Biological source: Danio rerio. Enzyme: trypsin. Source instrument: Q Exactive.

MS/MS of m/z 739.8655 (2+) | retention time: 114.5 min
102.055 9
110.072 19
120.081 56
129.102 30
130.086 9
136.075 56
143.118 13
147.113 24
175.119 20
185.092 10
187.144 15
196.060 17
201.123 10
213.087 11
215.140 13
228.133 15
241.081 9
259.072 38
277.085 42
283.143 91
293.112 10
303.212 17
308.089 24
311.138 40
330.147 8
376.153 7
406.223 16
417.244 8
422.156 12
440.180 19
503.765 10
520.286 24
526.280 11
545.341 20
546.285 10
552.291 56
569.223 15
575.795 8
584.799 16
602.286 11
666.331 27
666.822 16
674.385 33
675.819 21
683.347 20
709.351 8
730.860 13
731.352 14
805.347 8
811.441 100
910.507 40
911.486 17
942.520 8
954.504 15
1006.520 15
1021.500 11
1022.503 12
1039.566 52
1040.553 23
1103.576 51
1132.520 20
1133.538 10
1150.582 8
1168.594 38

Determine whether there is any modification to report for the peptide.
The answer is no.

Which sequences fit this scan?
FYEEVHELERK, confident

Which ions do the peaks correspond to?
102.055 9 imm. E
110.072 19 imm. H
120.081 56 imm. F
129.102 30 y1-H2O
130.086 9 y1-NH3
136.075 56 imm. Y
143.118 13 ?
147.113 24 y1
175.119 20 ?
185.092 10 ?
187.144 15 ?
196.060 17 ?
201.123 10 ?
213.087 11 ?
215.140 13 ?
228.133 15 ?
241.081 9 ?
259.072 38 ?
277.085 42 ?
283.143 91 a2
293.112 10 internal-YE
303.212 17 y2
308.089 24 ?
311.138 40 b2
330.147 8 ?
376.153 7 ?
406.223 16 y6++
417.244 8 ?
422.156 12 internal-YEE
440.180 19 b3
503.765 10 ?
520.286 24 y8++
526.280 11 ?
545.341 20 y4
546.285 10 ?
552.291 56 ?
569.223 15 b4
575.795 8 y9-H2O++
584.799 16 y9++
602.286 11 ?
666.331 27 y10++
666.822 16 b10++
674.385 33 y5
675.819 21 ?
683.347 20 ?
709.351 8 ?
730.860 13 precursor-H2O++
731.352 14 precursor-NH3++
805.347 8 b6
811.441 100 y6
910.507 40 y7
911.486 17 ?
942.520 8 ?
954.504 15 ?
1006.520 15 ?
1021.500 11 ?
1022.503 12 ?
1039.566 52 ?
1040.553 23 ?
1103.576 51 ?
1132.520 20 ?
1133.538 10 ?
1150.582 8 y9-H2O
1168.594 38 y9

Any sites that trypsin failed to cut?
Missed cleavages: 1; C-terminal to R10.

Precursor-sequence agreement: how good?
Since the calculated m/z is 739.8673, the error works out to -2.5 ppm.